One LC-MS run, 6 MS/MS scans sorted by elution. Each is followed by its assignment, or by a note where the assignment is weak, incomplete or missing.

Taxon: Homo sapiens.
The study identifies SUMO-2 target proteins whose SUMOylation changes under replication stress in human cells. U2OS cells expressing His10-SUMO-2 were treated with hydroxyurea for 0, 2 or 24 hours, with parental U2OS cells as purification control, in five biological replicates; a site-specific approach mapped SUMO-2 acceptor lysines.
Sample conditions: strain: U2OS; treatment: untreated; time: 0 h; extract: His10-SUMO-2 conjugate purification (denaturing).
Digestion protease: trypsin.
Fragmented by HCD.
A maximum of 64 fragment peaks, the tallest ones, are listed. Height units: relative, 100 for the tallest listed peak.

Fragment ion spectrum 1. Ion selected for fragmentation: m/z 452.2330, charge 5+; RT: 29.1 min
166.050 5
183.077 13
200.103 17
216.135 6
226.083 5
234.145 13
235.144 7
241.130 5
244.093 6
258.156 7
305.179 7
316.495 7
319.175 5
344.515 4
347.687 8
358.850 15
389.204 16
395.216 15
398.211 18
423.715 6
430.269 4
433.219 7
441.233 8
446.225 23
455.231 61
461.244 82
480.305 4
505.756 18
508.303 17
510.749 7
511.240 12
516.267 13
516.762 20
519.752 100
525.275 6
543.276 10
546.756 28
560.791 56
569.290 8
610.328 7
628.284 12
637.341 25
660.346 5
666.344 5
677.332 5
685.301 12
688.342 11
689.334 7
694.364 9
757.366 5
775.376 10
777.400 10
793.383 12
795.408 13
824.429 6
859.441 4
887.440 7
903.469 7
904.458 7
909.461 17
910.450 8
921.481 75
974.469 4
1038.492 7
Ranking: {"TRHLEGTNEVAQPSREFASK": "99%"}
Peak annotations:
  200.10 int. AQ
  216.14 y(2)-H2O
  226.08 int. NE-H2O
  234.15 y(2)
  241.13 b(2)-NH3
  244.09 int. NE
  258.16 b(2)
  305.18 y(3)
  319.18 b(5)++
  347.69 b(6)++
  389.20 b(7)-H2O++
  395.22 b(3)
  398.21 b(7)++
  433.22 int. REF
  446.23 b(12)+++
  455.23 b(8)++
  461.24 y(8)++
  480.31 a(4)
  508.30 b(4)
  510.75 b(9)-H2O++
  511.24 b(9)-NH3++
  516.27 y(9)-H2O++
  516.76 y(9)-NH3++
  519.75 b(9)++
  525.28 y(9)++
  560.79 y(10)++
  569.29 b(10)++
  610.33 y(11)++
  637.34 b(5)
  677.33 b(6)-NH3
  688.34 int. PSREFA
  694.36 b(6)
  777.40 b(7)-H2O
  795.41 b(7)
  824.43 y(7)
  903.47 y(8)-H2O
  904.46 y(8)-NH3
  909.46 b(8)
  921.48 y(8)
  1038.49 b(9)

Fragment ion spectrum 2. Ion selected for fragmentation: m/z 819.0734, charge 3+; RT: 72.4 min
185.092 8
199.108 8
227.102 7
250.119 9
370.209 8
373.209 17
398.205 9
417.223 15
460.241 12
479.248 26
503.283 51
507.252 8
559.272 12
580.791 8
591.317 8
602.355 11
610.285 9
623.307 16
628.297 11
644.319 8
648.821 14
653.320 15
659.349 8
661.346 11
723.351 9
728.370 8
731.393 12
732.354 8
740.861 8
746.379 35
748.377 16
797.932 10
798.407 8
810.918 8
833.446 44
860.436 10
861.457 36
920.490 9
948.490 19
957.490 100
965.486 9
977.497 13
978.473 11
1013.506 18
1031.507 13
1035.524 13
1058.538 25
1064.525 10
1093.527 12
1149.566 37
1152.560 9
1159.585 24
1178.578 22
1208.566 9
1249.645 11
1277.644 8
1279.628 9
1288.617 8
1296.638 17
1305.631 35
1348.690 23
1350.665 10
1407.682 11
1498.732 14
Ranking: {"[Carbamyl]-GLGRSFSLSSNFTTPEEVPTGTK": "99%"}
Peak annotations:
  199.11 int. TP
  227.10 int. PE
  479.25 y(9)++
  503.28 y(5)
  602.36 y(6)
  644.32 b(6)-NH3
  648.82 b(12)++
  661.35 b(6)
  731.39 y(7)
  740.86 b(14)-H2O++
  748.38 b(7)
  860.44 y(8)
  861.46 b(8)
  948.49 b(9)
  957.49 y(9)
  1035.52 b(10)
  1058.54 y(10)
  1149.57 b(11)
  1159.59 y(11)
  1296.64 b(12)
  1498.73 b(14)

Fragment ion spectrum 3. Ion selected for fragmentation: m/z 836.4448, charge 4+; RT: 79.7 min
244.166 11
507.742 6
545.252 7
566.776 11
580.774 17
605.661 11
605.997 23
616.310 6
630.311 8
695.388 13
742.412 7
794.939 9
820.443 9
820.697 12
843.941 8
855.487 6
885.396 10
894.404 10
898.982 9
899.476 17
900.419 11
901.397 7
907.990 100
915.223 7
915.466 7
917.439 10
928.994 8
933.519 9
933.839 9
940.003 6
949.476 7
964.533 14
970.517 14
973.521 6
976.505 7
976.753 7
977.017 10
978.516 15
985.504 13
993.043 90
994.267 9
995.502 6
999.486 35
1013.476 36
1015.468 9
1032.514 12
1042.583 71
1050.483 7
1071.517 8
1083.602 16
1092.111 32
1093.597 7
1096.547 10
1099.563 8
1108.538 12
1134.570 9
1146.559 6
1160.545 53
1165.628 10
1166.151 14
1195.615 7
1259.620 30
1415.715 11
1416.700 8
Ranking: {"FLM[Oxidation]HPEELFVVGLPEGISLRRPNC[Carbamidomethyl]FGIAK": "90%"}
Peak annotations:
  545.25 b(4)
  580.77 b(9)++
  605.66 y(16)+++
  606.00 y(16)+++ 13C
  630.31 b(10)++
  695.39 y(19)+++
  794.94 y(14)++
  820.44 p-CH4SO++++
  820.70 p-CH4SO++++ 13C
  898.98 y(16)-H2O++
  899.48 y(16)-NH3++
  907.99 y(16)++
  949.48 b(8)-CH4SO
  964.53 y(17)++
  993.04 y(18)++
  1013.48 b(8)
  1042.58 y(19)++
  1083.60 y(20)-NH3++
  1092.11 y(20)++
  1096.55 b(9)-CH4SO
  1160.55 b(9)
  1195.62 b(10)-CH4SO
  1259.62 b(10)
  1415.72 b(12)

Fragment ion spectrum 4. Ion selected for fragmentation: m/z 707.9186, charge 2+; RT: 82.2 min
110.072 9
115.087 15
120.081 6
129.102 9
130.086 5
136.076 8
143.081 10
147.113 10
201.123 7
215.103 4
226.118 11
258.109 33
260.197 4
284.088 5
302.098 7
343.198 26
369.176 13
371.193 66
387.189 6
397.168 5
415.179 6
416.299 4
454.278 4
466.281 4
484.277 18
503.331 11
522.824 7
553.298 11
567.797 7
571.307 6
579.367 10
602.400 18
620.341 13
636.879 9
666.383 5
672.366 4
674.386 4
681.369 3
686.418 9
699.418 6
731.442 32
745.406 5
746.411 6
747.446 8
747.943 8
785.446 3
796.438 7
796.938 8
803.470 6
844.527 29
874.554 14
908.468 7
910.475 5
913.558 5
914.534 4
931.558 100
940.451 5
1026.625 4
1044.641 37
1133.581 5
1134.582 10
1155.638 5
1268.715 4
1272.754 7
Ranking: {"[Carbamyl]-VDLLSLEVSRIK": "99%"}
Peak annotations:
  115.09 a(1)
  129.10 y(1)-H2O
  130.09 y(1)-NH3
  143.08 b(1)
  147.11 y(1)
  201.12 int. LS
  258.11 b(2)
  260.20 y(2)
  343.20 a(3)
  371.19 b(3)
  416.30 y(3)
  466.28 y(8)++
  484.28 b(4)
  503.33 y(4)
  522.82 y(9)++
  553.30 b(5)-H2O
  571.31 b(5)
  579.37 y(10)++
  602.40 y(5)
  636.88 y(11)++
  666.38 b(6)-H2O
  731.44 y(6)
  844.53 y(7)
  914.53 y(8)-NH3
  931.56 y(8)
  1026.63 y(9)-H2O
  1044.64 y(9)
  1155.64 b(10)
  1268.72 b(11)
  1272.75 y(11)

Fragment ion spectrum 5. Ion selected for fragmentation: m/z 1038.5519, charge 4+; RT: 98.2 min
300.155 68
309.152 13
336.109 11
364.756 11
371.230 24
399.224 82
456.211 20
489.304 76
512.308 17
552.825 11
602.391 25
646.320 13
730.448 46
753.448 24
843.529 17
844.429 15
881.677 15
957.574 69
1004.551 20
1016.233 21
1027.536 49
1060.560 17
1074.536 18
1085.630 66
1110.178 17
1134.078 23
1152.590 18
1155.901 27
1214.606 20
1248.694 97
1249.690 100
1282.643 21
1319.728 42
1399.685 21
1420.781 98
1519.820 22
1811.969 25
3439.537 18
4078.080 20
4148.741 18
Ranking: {"AVEVIQLNGPGVHTFTFPQTEFFAVTAYQNIQITQLK picked at isotope +1": "70%", "AVEVIQLN[Deamidated]GPGVHTFTFPQTEFFAVTAYQNIQITQLK": "15%", "other": "15%"}
The 1 Da shift has two readings: isotope or deamidation.
Peak annotations under the best match:
  300.16 b(3)
  371.23 y(3)-NH3
  399.22 b(4)
  456.21 int. PQTE
  489.30 y(4)
  512.31 b(5)
  602.39 y(5)
  730.45 y(6)
  753.45 b(7)
  843.53 y(7)
  957.57 y(8)
  1085.63 y(9)
  1248.69 y(10)
  1249.69 y(10) 13C
  1319.73 y(11)
  1420.78 y(12)

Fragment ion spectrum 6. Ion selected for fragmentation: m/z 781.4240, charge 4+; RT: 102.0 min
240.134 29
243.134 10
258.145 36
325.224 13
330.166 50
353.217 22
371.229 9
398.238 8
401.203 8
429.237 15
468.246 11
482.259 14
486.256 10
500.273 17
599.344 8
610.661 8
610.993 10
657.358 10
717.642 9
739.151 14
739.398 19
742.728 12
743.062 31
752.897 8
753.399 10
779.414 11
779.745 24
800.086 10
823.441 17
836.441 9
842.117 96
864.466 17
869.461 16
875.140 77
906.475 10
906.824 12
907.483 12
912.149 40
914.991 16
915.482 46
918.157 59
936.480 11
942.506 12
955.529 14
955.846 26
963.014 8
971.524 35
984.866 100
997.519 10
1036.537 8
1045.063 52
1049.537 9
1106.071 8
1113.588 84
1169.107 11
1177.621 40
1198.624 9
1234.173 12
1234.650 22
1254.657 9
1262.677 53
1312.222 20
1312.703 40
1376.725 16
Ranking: {"AVSLEVGLQHFLSFLSSMRRPILAC[Carbamidomethyl]YK": "90%"}
Peak annotations:
  240.13 b(3)-H2O
  243.13 int. LE
  258.15 b(3)
  330.17 int. SLE
  353.22 b(4)-H2O
  371.23 b(4)
  398.24 int. VGLQ
  429.24 int. VSLE
  482.26 b(5)-H2O
  500.27 b(5)
  599.34 b(6)
  742.73 y(18)+++
  743.06 y(18)+++ 13C
  842.12 y(21)+++
  864.47 y(7)
  875.14 y(22)+++
  906.48 y(15)-NH3++
  914.99 y(15)++
  918.16 y(23)+++
  955.85 y(24)+++
  963.01 y(16)-NH3++
  971.52 y(16)++
  984.87 y(25)+++
  1036.54 y(17)-NH3++
  1045.06 y(17)++
  1113.59 y(18)++
  1169.11 y(19)-NH3++
  1177.62 y(19)++
  1234.17 y(20)++
  1262.68 y(21)++
  1312.22 y(22)++
  1376.73 y(23)++